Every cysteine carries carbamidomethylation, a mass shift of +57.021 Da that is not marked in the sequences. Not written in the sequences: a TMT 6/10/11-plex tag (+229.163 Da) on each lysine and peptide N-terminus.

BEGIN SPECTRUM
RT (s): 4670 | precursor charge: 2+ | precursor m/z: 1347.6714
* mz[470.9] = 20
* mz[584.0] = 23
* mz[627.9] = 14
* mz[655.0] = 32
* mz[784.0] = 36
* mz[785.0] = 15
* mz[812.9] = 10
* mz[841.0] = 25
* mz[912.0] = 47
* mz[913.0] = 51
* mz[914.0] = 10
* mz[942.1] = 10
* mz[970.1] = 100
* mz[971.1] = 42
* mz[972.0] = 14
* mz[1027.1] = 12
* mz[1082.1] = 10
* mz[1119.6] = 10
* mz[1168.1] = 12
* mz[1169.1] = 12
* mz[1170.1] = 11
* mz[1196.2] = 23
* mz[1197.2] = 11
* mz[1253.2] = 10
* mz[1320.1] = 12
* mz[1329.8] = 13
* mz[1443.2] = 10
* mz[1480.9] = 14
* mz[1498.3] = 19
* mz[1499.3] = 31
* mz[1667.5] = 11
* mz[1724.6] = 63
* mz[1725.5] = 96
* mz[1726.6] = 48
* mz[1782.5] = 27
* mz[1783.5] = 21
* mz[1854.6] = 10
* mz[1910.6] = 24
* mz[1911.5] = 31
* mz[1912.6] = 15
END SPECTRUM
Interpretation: VAALAEGEPEGPWMDVGQGPGLER (0.90)
Monoisotopic mass: 2693.3322 Da
Mass error: -1.5 ppm
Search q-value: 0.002
Species: Homo sapiens
Assigned peaks:
b8: 970.1
y16: 1724.6
y9: 912.0
b8 M+1: 971.1
b6: 784.0
b5: 655.0
y18 M+1: 1911.5
b15: 1782.5
b7: 841.0
y18: 1910.6
b4: 584.0
b10: 1196.2
b15 M+1: 1783.5
b3: 470.9
y14: 1498.3
b6 M+1: 785.0
y6: 627.9
y10: 1027.1
b10 M+1: 1197.2
b14: 1667.5
a8: 942.1
b11: 1253.2

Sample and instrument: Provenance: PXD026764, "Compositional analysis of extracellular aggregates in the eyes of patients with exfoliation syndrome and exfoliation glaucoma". Species sampled: Homo sapiens. Recorded for this sample: material: lens capsule; fraction: 17% acetonitrile elution step. Protease: trypsin. Acquired on Orbitrap Fusion with CID. The fragment scans are low resolution (about ±0.5 m/z).